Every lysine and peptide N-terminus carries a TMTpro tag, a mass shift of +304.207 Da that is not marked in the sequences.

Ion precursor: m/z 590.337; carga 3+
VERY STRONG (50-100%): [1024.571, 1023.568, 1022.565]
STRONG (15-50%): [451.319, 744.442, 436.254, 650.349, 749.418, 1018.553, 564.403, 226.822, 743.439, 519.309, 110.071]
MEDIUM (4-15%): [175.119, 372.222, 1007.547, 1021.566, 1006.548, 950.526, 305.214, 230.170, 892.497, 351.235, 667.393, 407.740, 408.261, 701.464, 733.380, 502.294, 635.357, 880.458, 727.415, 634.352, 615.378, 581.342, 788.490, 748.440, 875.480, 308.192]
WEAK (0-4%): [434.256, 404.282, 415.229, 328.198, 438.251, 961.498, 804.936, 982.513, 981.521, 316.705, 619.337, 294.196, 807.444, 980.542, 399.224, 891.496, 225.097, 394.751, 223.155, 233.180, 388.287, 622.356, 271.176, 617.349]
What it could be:
  VDMVMTSHIK [very strong, 99%]
Mods: only the fixed ones | Formula: C65[13C]14H135N15[15N]4O21S2 | Theoretical neutral mass: 1767.9872 Da | Bonds covered: 9 of 9 | Source protein: beta-N-acetylhexosaminidase (bglX2, Q6MRE1) | Position in protein: 215-224 | Protein's organism: Bdellovibrio bacteriovorus | Order taken from the database: none
Ions assigned: 110.071 = imm(H), 305.214 = tag ion, 351.235 = y3++, 394.751 = y4++, 404.282 = b1, 451.319 = y1, 519.309 = b2, 564.403 = y2, 622.356 = a3, 650.349 = b3, 701.464 = y3, 749.418 = b4, 788.490 = y4, 880.458 = b5

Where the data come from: In terms of species, the sample is from Bdellovibrio bacteriovorus HD100. Proteins were cut into peptides with trypsin. The data come from Orbitrap Fusion Lumos.